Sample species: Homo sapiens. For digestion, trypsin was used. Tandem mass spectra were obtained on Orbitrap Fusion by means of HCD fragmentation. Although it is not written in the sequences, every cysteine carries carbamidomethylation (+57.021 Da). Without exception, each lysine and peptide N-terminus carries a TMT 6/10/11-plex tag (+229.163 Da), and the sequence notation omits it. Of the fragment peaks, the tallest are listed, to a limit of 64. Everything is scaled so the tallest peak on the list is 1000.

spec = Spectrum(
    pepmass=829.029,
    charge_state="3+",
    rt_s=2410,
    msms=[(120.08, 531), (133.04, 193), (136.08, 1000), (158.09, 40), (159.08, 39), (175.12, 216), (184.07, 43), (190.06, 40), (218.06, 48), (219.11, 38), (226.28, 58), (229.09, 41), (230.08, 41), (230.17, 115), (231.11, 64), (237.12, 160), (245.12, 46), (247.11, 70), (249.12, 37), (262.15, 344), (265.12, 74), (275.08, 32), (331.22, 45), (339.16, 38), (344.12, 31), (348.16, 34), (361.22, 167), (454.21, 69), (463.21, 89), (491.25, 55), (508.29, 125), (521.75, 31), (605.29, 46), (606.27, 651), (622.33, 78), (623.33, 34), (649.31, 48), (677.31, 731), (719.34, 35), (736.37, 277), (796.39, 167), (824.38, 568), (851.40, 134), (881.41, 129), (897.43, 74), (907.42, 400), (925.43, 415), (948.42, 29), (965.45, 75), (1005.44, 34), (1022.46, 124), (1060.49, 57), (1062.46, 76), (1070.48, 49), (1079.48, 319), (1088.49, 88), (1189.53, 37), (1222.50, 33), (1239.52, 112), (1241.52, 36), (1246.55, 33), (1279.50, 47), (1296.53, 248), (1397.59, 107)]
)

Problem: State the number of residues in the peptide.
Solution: It contains 20 residues.

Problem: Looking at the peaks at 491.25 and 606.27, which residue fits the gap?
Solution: gap=115.02; residue=aspartate (D); residue mass=115.03

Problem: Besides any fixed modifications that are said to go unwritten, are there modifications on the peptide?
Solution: No modification to report.

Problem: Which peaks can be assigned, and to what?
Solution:
175.12,y1
262.15,y2
361.22,y3
508.29,y4
622.33,y5
736.37,y6
851.40,y7
965.45,y8
1022.46,y9
1079.48,y10
1239.52,y11
1296.53,y12
1397.59,y13
331.22,b1
491.25,b2
606.27,b3
677.31,b4
824.38,b5
925.43,b6
1088.49,b7
1189.53,b8
1246.55,b9
158.09,y1-NH3
245.12,y2-NH3
719.34,y6-NH3
948.42,y8-NH3
1005.44,y9-NH3
1062.46,y10-NH3
1222.50,y11-NH3
1279.50,y12-NH3
907.42,b6-H2O
1070.48,b7-H2O
796.39,a5
897.43,a6
1060.49,a7
159.08,internal TG
190.06,internal GC-CO
218.06,internal GC
219.11,internal AF
229.09,internal NN
231.11,internal FT-H2O
237.12,internal TY-CO
247.11,internal TY-H2O
249.12,internal FT
265.12,internal TY
275.08,internal GCG
344.12,internal NDN
120.08,immonium F
133.04,immonium C(cam)
136.08,immonium Y
230.17,cleaved tag

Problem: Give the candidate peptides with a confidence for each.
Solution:
1) TCDAFTYTGCGGNDNNFVSR (confident, 99%)

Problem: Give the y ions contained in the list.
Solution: y1, y2, y3, y4, y5, y6, y7, y8, y9, y10, y11, y12 and y13.

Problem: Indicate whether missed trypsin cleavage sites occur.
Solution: It has none.

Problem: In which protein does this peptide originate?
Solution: Tissue factor pathway inhibitor 2 (TFPI2, P48307), residues 182 to 201.